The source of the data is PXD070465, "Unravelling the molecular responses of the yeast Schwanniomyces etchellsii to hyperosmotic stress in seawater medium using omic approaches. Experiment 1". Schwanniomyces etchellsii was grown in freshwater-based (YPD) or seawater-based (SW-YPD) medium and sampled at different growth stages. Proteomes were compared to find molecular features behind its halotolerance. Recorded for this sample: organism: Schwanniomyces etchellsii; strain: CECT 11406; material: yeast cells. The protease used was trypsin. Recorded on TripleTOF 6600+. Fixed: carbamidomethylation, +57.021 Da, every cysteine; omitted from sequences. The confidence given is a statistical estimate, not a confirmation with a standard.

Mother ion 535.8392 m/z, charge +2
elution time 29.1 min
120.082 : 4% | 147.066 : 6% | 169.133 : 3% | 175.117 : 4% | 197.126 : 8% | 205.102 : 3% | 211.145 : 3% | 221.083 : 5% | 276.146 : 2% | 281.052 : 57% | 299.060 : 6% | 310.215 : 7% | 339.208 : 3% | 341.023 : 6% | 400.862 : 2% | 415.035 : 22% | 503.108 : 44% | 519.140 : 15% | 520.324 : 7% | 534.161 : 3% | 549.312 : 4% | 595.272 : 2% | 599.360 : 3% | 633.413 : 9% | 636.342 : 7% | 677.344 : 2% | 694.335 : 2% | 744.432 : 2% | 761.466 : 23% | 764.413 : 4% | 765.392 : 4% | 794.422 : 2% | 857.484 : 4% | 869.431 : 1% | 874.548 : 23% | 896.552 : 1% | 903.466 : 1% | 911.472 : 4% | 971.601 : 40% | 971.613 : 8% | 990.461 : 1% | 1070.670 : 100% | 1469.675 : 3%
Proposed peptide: VPLQLFVVR
Assignment confidence: very high, 99%
Molecular formula: C52H87N13O11
Precursor mass error: -0.9 ppm
Matched intensity: 50%
Bond coverage: 6 of 8
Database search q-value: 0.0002
Neutral mass: 1069.664 Da
Residues the ladder does not order: F6-V8
Interpreted peaks:
prec: 1070.670
y8: 971.601
y6: 761.466
y7: 874.548
y5: 633.413
b2: 197.126
y4: 520.324
b3: 310.215
imm F: 120.082
y1: 175.117
a2: 169.133
y6-NH3: 744.432
b8: 896.552
Probably mixed in: TGYTATVFGASGFLGR [z=3] - y5 549.312, b6 595.272, y6 636.342, b7 694.335, y9 911.472